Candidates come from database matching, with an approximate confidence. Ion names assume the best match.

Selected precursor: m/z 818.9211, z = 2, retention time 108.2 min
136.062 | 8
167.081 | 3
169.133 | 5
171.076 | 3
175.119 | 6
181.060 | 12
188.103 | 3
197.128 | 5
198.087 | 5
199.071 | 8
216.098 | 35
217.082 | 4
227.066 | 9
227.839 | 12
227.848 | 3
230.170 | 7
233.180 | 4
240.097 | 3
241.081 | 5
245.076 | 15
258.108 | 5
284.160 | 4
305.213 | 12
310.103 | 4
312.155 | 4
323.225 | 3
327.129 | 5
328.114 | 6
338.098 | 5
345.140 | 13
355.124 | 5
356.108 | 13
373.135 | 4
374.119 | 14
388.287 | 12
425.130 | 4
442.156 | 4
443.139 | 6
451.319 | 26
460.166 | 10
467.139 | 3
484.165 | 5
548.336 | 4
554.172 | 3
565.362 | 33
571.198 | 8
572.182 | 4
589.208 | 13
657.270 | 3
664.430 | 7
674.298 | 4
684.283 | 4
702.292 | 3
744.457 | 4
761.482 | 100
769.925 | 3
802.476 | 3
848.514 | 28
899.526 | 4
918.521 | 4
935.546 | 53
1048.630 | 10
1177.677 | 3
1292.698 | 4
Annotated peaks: 451.319 = y1; 565.362 = y2; 664.430 = y3; 761.482 = y4; 848.514 = y5; 935.546 = y6; 1048.630 = y7; 1177.677 = y8; 1292.698 = y9; 216.098 = b2; 345.140 = b3; 460.166 = b4; 589.208 = b5; 702.292 = b6; 548.336 = y2-NH3; 744.457 = y4-NH3; 918.521 = y6-NH3; 198.087 = b2-H2O; 199.071 = b2-NH3; 327.129 = b3-H2O; 328.114 = b3-NH3; 442.156 = b4-H2O; 443.139 = b4-NH3; 571.198 = b5-H2O; 572.182 = b5-NH3; 684.283 = b6-H2O; 188.103 = a2; 674.298 = a6; 169.133 = PV-CO internal; 197.128 = PV internal; 217.082 = ED-CO internal; 227.066 = ED-H2O internal; 240.097 = QE-H2O internal; 245.076 = ED internal; 258.108 = QE internal; 284.160 = SPV internal; 355.124 = QED-H2O internal; 356.108 = EDE-H2O internal; 373.135 = QED internal; 374.119 = EDE internal; 305.213 = cleaved tag
Proposed sequence: SQEDEISSPVNK[TMTpro] (confident, 99%)
Mods: a TMTpro tag on K12; Chemical formula: C62[13C]7H114N16[15N]2O27; Monoisotopic mass: 1635.8276 Da; Precursor mass error: +0.0 ppm; Cleavages seen: 10 of 11; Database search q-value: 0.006; From protein: Telomere-associated protein RIF1 (RIF1, Q5UIP0); Protein's organism: Homo sapiens; Neutral mass: 1635.828 Da

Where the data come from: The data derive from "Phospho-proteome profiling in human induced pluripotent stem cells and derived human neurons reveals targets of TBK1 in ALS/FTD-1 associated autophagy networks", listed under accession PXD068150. Organism of origin: Homo sapiens. Conditions of this sample: method: TMTpro 18-plex, Orbitrap HCD MS2. The protease here was trypsin. The fragments were produced by HCD.